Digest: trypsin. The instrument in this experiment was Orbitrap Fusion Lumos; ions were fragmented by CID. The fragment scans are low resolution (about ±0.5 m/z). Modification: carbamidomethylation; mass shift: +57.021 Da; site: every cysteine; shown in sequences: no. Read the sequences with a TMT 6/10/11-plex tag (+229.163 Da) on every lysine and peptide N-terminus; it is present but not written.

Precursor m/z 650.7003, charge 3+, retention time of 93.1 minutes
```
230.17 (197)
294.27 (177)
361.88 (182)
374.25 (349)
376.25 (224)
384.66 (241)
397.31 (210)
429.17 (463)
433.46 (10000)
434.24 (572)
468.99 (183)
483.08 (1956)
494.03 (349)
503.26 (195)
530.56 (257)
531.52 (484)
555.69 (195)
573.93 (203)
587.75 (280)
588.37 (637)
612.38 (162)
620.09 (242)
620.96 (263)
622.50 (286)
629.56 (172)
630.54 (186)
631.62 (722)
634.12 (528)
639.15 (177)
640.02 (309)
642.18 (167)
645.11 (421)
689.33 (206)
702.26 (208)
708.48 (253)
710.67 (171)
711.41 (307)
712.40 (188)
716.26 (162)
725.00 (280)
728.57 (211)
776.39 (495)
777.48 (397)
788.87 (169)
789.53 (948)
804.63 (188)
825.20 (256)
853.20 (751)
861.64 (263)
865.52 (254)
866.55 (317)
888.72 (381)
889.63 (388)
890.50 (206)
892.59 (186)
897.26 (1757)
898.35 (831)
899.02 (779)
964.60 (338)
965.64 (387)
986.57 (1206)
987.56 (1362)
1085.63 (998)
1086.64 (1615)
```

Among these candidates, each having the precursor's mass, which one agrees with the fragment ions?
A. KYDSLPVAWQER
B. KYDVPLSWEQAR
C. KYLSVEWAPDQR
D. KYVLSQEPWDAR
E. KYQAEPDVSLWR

The answer is KYDVPLSWEQAR, option B.

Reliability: firm, 99%
What each peak is:
374.25: y3 +QAR
689.33: y5 +WE
776.39: y6 +S
889.63: y7 +L
986.57: y8 +P
494.03: y8²⁺
1085.63: y9 +V
865.52: b3 +KYD
433.46: b3²⁺
964.60: b4 +V
483.08: b4²⁺
631.62: b7²⁺ +PLS
853.20: b10²⁺ +WEQ
888.72: b11²⁺ +A
890.50: y7 13C